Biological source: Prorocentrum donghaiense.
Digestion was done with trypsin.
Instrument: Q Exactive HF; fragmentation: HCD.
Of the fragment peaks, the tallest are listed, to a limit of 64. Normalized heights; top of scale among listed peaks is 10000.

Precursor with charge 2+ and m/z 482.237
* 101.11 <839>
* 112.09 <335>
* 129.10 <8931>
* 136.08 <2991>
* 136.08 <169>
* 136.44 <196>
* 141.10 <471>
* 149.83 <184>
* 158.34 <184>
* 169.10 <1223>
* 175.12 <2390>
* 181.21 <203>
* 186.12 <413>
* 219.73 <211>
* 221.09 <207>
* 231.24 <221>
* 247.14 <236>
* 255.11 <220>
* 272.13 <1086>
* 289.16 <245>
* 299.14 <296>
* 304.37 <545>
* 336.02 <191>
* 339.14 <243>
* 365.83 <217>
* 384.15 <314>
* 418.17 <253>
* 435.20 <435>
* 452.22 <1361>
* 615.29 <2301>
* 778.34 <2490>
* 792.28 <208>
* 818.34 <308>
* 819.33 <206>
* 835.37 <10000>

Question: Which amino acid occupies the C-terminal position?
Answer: Arginine (R).

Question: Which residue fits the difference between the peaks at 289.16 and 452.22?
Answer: Gap 163.06: tyrosine (Y), residue mass 163.06.

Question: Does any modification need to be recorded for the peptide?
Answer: No, none to report.

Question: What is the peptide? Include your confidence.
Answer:
  KGYYYNR, 99%

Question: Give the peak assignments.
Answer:
835.37 → y6+
136.08 → imm(Y)
778.34 → y5+
175.12 → y1+
615.29 → y4+
452.22 → y3+
169.10 → b2-NH3+
272.13 → y2-NH3+
101.11 → a1+
435.20 → y3-NH3+
186.12 → b2+
112.09 → imm(R-NH3)
384.15 → internal-GYY
818.34 → y6-NH3+
289.16 → y2+
221.09 → internal-GY

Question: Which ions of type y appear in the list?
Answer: y1, y2, y3, y4, y5 and y6.